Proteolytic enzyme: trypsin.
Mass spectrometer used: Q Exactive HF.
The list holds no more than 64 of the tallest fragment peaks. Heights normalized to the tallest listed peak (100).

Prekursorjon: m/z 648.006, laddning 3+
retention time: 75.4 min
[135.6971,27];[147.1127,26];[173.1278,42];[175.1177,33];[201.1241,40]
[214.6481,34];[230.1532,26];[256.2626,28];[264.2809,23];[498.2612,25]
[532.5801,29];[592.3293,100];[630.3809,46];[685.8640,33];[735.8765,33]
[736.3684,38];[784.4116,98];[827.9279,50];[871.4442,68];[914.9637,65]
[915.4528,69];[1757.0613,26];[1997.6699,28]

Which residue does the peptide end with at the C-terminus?
Residue: arginine (R).

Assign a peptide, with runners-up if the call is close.
LSSSPTADLPDLDRWLR
Confidence in the match: 99%

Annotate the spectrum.
175.12: y1, 630.38: y4, 592.33: y9^2, 735.88: y12^2, 784.41: y13^2, 827.93: y14^2, 871.44: y15^2, 914.96: y16^2, 201.12: b2, 173.13: a2

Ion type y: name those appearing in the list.
y1, y4, y9, y12, y13, y14, y15 and y16.